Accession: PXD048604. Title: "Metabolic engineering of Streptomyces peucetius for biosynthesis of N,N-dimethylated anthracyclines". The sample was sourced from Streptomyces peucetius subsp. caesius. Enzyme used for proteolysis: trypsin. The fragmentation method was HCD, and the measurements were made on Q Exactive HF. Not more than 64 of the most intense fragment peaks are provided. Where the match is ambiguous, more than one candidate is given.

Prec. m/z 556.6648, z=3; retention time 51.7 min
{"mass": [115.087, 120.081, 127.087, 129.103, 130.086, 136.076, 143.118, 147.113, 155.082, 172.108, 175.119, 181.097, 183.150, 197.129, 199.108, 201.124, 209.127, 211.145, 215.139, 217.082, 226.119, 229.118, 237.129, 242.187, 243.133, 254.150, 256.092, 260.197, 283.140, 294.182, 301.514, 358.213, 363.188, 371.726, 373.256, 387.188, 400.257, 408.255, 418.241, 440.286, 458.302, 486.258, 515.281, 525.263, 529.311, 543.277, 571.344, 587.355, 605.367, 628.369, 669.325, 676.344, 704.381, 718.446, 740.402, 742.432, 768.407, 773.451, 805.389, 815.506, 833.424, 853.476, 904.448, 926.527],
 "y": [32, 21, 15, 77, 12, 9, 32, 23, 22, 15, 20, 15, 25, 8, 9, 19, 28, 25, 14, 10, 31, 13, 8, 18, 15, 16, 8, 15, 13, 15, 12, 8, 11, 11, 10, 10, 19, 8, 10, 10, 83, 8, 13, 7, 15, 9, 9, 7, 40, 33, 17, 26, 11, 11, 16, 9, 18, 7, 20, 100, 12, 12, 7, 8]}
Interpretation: IKTDIGPQPLFPTLK (99%)
Mods: none; Monoisotopic mass: 1666.9658 Da; Backbone bonds with an ion: 9 of 14; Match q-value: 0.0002; Precursor neutral mass: 1666.973 Da
Annotated peaks:
m/z 147.113: y1
m/z 260.197: y2
m/z 458.302: y4
m/z 605.367: y5
m/z 718.446: y6
m/z 815.506: y7
m/z 408.255: y7²⁺
m/z 242.187: b2
m/z 571.344: b5
m/z 628.369: b6
m/z 853.476: b8
m/z 129.103: y1-H2O
m/z 130.086: y1-NH3
m/z 440.286: y4-H2O
m/z 587.355: y5-H2O
m/z 294.182: y5-H2O²⁺
m/z 926.527: y8-NH3
m/z 418.241: b8-H2O²⁺
m/z 283.140: int(GPQ)
m/z 358.213: int(PLF)
m/z 387.188: int(TDIG)
m/z 120.081: imm(F)